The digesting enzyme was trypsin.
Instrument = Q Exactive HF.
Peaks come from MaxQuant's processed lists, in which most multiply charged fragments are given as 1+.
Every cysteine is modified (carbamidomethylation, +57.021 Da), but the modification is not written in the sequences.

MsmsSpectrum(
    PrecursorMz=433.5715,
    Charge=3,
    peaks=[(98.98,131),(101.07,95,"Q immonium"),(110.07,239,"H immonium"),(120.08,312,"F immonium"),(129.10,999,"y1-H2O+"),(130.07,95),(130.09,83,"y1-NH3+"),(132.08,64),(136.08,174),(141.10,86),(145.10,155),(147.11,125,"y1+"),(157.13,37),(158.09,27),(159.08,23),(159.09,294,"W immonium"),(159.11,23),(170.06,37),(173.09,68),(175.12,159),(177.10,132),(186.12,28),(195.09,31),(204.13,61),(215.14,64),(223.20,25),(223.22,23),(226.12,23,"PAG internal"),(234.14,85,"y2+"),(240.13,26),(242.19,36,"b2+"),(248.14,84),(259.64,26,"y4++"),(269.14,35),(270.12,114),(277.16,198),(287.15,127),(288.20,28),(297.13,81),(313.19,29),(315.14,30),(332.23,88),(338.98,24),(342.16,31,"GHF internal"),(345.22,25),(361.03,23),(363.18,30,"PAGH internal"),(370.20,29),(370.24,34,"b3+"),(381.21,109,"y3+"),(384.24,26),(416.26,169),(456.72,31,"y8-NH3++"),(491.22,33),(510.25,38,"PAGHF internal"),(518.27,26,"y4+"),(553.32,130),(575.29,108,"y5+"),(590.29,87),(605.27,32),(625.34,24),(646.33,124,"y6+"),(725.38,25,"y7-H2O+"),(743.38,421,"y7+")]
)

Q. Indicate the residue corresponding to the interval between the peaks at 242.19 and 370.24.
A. It works out to 128.05, which fits glutamine (Q) (residue mass 128.06).

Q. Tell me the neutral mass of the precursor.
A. Computed: 1297.693 Da. Method: (m/z − 1.00728) × 3.

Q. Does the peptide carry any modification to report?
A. No, there is none to report.

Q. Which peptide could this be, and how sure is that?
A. LKQWPAGHFSK (99%)

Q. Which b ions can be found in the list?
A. b2 and b3.